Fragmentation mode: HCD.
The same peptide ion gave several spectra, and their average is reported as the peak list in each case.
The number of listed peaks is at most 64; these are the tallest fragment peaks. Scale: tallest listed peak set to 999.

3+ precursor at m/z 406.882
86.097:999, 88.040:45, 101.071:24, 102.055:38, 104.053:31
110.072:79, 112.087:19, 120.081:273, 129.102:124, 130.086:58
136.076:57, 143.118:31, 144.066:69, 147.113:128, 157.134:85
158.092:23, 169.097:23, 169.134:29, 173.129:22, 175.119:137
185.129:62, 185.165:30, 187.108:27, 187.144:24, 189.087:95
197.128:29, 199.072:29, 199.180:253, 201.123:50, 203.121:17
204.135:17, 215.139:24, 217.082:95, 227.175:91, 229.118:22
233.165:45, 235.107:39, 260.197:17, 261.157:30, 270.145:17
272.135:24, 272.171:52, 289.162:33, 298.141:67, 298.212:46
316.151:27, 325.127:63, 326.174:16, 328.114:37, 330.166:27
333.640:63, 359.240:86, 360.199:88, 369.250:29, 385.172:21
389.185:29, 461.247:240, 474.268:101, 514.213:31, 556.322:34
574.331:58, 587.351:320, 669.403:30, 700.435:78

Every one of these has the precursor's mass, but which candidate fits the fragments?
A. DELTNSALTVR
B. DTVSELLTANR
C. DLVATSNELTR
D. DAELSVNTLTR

B; DTVSELLTANR.

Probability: 0.99
Peak labels: [(86.097, "imm L/I"), (199.180, "internal LL-28"), (461.247, "y4"), (175.119, "y1"), (217.082, "b2"), (189.087, "a2"), (227.175, "internal LL"), (360.199, "y3"), (298.141, "b3-18"), (574.331, "y5"), (201.123, "internal TV"), (88.040, "a1"), (102.055, "imm E"), (556.322, "y5-18"), (289.162, "y2"), (514.213, "b5-18"), (669.403, "y6-18"), (199.072, "b2-18"), (197.128, "internal LT-18"), (187.108, "internal VS"), (316.151, "b3"), (330.166, "internal SEL"), (215.139, "internal LT"), (272.135, "y2-17"), (187.144, "internal LT-28"), (169.097, "internal VS-18"), (158.092, "y1-17"), (173.129, "internal TV-28"), (385.172, "b4-18"), (112.087, "imm R-17")]